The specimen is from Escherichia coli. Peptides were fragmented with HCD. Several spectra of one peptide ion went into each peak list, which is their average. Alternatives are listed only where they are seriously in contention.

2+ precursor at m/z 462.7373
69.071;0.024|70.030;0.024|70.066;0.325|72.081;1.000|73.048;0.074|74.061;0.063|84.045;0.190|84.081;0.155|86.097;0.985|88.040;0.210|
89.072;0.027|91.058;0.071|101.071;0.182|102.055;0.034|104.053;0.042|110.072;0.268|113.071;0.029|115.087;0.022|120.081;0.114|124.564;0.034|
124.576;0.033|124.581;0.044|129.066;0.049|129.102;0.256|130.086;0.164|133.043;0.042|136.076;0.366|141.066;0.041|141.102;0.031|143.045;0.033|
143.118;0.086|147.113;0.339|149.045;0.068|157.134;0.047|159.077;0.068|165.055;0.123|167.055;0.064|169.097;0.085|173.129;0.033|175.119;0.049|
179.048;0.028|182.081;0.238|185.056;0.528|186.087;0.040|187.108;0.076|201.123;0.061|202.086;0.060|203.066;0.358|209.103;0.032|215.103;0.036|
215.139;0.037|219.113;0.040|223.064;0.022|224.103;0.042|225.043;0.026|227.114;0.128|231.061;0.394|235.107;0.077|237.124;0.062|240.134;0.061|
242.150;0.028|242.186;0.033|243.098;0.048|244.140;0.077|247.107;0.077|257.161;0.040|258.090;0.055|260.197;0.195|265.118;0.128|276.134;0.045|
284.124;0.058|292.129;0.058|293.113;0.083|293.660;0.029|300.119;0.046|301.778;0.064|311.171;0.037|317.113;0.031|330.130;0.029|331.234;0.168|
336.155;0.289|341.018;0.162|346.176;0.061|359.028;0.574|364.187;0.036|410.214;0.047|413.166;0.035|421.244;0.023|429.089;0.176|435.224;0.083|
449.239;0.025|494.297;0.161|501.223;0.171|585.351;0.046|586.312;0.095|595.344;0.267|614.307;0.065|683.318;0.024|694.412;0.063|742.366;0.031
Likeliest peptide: DDVTYAIK
Probability correct: 0.99
Other contenders: none
Mods: none
Chemical formula: C41H65N9O15
Calculated mass: 923.4600 Da
Explained intensity: 48%
Backbone bonds with an ion: 6 of 7
Protein: Protein SopA (sopA, P62556)
Protein positions: 177-184
Organism: Escherichia coli
Fragment matches: immonium V = 72.081 | immonium T = 74.061 | immonium K-NH3 = 84.081 | immonium L/I = 86.097 | a1 = 88.040 | y1-H2O = 129.102 | y1-NH3 = 130.086 | immonium Y = 136.076 | y1 = 147.113 | a2 = 203.066 | b2 = 231.061 | y2-H2O = 242.186 | y2 = 260.197 | b3 = 330.130 | y3 = 331.234 | int(TYA) = 336.155 | int(VTY-H2O) = 346.176 | int(VTY) = 364.187 | b4-H2O = 413.166 | int(VTYA) = 435.224 | int(TYAI) = 449.239 | y4 = 494.297 | y5 = 595.344 | y6 = 694.412